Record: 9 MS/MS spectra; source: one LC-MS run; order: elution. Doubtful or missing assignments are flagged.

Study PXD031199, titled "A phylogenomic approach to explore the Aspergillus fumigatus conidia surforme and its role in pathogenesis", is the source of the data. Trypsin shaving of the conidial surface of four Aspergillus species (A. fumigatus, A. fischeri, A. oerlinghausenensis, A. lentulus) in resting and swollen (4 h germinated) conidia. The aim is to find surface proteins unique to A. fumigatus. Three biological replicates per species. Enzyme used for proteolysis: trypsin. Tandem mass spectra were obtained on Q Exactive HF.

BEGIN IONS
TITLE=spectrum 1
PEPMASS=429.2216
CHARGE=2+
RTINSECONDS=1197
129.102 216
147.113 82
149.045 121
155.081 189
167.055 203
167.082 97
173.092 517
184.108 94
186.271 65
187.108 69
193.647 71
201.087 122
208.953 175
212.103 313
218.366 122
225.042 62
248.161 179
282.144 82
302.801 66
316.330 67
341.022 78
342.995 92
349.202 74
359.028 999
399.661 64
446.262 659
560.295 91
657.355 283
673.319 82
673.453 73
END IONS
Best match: AEPNPTTK
How sure: 0.99
Modifications: none; Elemental formula: C36H60N10O14; Measured neutral mass: 856.429 Da
Peak labels: y1 = 147.113, y2 = 248.161, y4 = 446.262, y6 = 657.355, b2 = 201.087, y1-H2O = 129.102, a2 = 173.092

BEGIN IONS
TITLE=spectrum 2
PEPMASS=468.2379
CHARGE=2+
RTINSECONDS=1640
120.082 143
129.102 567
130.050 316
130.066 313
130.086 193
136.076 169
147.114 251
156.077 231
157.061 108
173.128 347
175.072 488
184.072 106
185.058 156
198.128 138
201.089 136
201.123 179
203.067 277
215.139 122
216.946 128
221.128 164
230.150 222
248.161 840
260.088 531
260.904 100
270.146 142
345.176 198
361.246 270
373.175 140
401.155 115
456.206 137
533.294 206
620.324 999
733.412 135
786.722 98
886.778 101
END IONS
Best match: DSISGDITK
How sure: 0.99
Modifications: none; Elemental formula: C38H66N10O17; Measured neutral mass: 934.461 Da
Peak labels: y1 = 147.114, y2 = 248.161, y3 = 361.246, y5 = 533.294, y6 = 620.324, y7 = 733.412, b2 = 203.067, y1-H2O = 129.102, y1-NH3 = 130.086, y2-H2O = 230.150, b2-H2O = 185.058, a2 = 175.072, int SI-CO = 173.128, int SI = 201.123, int IT = 215.139, int SGD = 260.088, int SISG = 345.176, int ISGD = 373.175

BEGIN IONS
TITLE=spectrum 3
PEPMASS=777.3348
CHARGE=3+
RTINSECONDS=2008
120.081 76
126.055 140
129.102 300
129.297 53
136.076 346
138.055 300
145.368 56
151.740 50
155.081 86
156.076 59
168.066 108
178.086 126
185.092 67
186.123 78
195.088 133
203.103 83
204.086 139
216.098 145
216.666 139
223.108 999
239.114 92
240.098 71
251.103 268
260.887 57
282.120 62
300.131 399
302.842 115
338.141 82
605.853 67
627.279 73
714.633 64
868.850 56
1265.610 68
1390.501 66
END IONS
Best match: SYSQQAYDSVRGETDNQTHGS
How sure: 0.60
Measured neutral mass: 2328.983 Da
Peak labels: y3 = 300.131, b2 = 251.103, b3 = 338.141, y3-H2O = 282.120, a2 = 223.108, int HG = 195.088, int SQ = 216.098, int TH = 239.114, Y immonium = 136.076

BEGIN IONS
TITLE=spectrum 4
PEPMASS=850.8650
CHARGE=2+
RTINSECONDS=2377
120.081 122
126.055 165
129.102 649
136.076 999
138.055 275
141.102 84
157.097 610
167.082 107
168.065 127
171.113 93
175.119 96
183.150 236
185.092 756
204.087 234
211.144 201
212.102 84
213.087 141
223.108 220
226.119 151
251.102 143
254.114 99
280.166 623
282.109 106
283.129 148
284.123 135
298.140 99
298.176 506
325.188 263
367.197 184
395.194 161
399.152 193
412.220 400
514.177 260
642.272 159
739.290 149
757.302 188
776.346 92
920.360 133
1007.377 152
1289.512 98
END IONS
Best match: SPLNPDADDKDYSYT
How sure: 0.70
Measured neutral mass: 1699.715 Da
Peak labels: y2 = 283.129, y6 = 776.346, y11 = 1289.512, b2 = 185.092, b3 = 298.176, b4 = 412.220, b2-H2O = 167.082, b3-H2O = 280.166, b4-NH3 = 395.194, a2 = 157.097, int PL-CO = 183.150, int PL = 211.144, int NP = 212.102, int PD = 213.087, int YS-CO = 223.108, int YS = 251.102, int PDA = 284.123, int PLN = 325.188, int PDAD = 399.152, int PDADD = 514.177, int PDADDK = 642.272, Y immonium = 136.076

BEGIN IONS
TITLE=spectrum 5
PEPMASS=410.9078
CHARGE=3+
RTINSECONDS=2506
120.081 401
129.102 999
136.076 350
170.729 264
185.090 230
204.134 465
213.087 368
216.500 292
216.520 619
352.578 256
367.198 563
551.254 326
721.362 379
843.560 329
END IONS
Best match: PDIKPITVYGK
How sure: 0.85
Modifications: none; Elemental formula: C58H95N13O16; Measured neutral mass: 1229.702 Da
Peak labels: y2 = 204.134, y3 = 367.198, b2 = 213.087, y1-H2O = 129.102, a2 = 185.090, Y immonium = 136.076

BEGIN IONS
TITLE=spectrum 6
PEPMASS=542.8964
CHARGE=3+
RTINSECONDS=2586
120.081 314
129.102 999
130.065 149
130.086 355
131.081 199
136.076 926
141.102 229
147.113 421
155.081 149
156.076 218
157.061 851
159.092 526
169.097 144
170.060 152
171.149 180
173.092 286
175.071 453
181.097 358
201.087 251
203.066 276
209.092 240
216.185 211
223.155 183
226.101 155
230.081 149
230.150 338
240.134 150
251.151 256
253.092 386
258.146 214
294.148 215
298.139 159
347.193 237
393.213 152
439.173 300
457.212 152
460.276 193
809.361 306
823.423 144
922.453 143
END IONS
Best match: SDWDHLTGEEYM[Oxidation]K
How sure: 0.65
Measured neutral mass: 1625.667 Da
Peak labels: y1 = 147.113, y2 = 294.148, y3 = 457.212, b2 = 203.066, y1-H2O = 129.102, y1-NH3 = 130.086, y2-CH4SO = 230.150, y3-CH4SO = 393.213, y8-CH4SO = 922.453, a2 = 175.071, int WDH = 439.173, Y immonium = 136.076, W immonium = 159.092

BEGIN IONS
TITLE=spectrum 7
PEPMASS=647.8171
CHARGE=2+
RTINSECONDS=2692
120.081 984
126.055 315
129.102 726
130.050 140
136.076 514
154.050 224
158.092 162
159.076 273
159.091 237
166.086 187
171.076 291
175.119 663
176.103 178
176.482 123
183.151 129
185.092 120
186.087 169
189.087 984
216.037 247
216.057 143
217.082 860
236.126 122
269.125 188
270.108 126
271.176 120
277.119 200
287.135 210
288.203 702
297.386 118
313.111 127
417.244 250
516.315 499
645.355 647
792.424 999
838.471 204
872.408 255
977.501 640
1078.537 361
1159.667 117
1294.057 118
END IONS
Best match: SETGQFEVEIR
How sure: 0.99
Modifications: none; Elemental formula: C55H87N15O21; Measured neutral mass: 1293.620 Da
Peak labels: y1 = 175.119, y2 = 288.203, y3 = 417.244, y4 = 516.315, y5 = 645.355, y6 = 792.424, y8 = 977.501, y9 = 1078.537, b2 = 217.082, y1-NH3 = 158.092, y2-NH3 = 271.176, a2 = 189.087, int TG = 159.076, int GQ = 186.087, int TGQ-H2O = 269.125, int FE = 277.119, int TGQ = 287.135, F immonium = 120.081

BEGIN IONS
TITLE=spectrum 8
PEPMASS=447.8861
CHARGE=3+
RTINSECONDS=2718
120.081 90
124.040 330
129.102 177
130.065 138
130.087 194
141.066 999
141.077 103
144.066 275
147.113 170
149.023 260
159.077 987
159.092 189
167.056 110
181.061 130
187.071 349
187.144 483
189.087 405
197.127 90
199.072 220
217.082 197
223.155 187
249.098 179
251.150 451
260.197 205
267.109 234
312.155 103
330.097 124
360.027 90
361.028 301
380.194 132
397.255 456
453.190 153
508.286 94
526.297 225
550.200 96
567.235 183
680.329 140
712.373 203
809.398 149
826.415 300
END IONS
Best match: GEDTLNWEHLK
How sure: 0.99
Modifications: none; Elemental formula: C59H88N16O20; Measured neutral mass: 1340.636 Da
Peak labels: y1 = 147.113, y2 = 260.197, y3 = 397.255, y4 = 526.297, y5 = 712.373, y6 = 826.415, b2 = 187.071, y1-H2O = 129.102, y1-NH3 = 130.087, y4-H2O = 508.286, y6-NH3 = 809.398, a2 = 159.077, int EHL = 380.194, int WEH = 453.190, W immonium = 159.092

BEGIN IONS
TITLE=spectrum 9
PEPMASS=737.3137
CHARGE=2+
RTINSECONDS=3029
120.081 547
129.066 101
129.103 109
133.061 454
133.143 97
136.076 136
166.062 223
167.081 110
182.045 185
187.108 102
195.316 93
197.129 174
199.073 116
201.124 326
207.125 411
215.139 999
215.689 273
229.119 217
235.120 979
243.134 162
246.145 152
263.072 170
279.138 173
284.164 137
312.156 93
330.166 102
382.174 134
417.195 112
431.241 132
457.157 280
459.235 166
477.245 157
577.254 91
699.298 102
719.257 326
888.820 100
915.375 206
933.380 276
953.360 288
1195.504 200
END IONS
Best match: EIPHPEDDFDM[Oxidation]L
How sure: 0.70
Measured neutral mass: 1472.613 Da
Peak labels: y2 = 279.138, b2 = 243.134, b4 = 477.245, b8 = 933.380, b10 = 1195.504, y3-CH4SO = 330.166, b4-H2O = 459.235, b8-H2O = 915.375, a2 = 215.139, int PEDD = 457.157, F immonium = 120.081